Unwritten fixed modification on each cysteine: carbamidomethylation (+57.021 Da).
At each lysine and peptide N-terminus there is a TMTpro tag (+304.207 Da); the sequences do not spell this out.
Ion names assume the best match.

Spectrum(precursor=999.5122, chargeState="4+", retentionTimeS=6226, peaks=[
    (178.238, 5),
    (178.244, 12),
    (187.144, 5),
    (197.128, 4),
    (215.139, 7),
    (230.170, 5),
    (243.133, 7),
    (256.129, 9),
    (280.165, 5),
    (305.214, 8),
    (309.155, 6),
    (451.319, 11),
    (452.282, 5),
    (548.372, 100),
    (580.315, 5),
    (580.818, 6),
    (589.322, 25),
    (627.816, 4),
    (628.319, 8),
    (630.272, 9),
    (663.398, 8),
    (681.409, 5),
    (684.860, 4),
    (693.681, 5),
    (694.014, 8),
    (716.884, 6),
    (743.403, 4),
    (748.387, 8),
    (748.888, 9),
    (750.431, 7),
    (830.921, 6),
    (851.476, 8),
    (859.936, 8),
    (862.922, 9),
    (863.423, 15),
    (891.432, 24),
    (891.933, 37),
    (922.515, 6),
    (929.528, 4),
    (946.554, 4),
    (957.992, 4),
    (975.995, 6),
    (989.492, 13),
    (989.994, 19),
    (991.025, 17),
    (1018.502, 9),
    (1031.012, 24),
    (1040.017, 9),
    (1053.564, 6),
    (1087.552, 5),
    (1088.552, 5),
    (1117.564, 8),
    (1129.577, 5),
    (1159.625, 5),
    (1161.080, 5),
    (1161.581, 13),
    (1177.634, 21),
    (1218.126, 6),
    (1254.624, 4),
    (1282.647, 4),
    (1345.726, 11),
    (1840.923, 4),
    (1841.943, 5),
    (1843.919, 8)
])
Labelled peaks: 451.319 [y(1)]; 548.372 [y(2)]; 663.398 [y(3)]; 750.431 [y(4)]; 851.476 [y(5)]; 922.515 [y(6)]; 1177.634 [y(9)]; 589.322 [y(9)++]; 1345.726 [y(11)]; 716.884 [y(12)++]; 452.282 [b(1)]; 743.403 [b(4)]; 1018.502 [b(6)]; 1117.564 [b(7)]; 1254.624 [b(8)]; 627.816 [b(8)++]; 748.387 [b(10)++]; 862.922 [b(12)++]; 891.432 [b(13)++]; 989.492 [b(15)++]; 1040.017 [b(16)++]; 1161.080 [b(18)++]; 1159.625 [y(9)-H2O]; 580.315 [y(9)-H2O++]; 1053.564 [b(7)-CH4SO]; 1031.012 [b(16)-H2O++]; 1087.552 [b(17)-H2O++]; 187.144 [int. TI-CO]; 197.128 [int. PV]; 215.139 [int. TI]; 243.133 [int. IE]; 256.129 [int. SPA]; 305.214 [intact tag]; 580.818 [y(9)-H2O++ iso1]; 748.888 [b(10)++ iso1]; 863.423 [b(12)++ iso1]; 891.933 [b(13)++ iso1]; 989.994 [b(15)++ iso1]; 1161.581 [b(18)++ iso1]
Rank 1: FGAYM(ox)QVHIQNDGPVTIELESPAPGTATSDPK
Confidence in the match: near certain, 99%
PTMs: oxidation on M5
Calculated monoisotopic mass: 3994.0279 Da
Error: -2.1 ppm
Matched intensity: 76%
Bond coverage: 20 of 31
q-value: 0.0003
Residues whose order the peaks leave open: G2-Y4, M5-Q6, I9-Q10, N11-D12, P14-V15, I17-E18, L19-E20, P22-A23, P24-T26

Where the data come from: Sample organism: Homo sapiens. Sample conditions: strain: GSC456; material: glioblastoma stem cells; health: glioblastoma; fraction: 04. enzyme=trypsin. Acquisition: HCD on Orbitrap Fusion Lumos.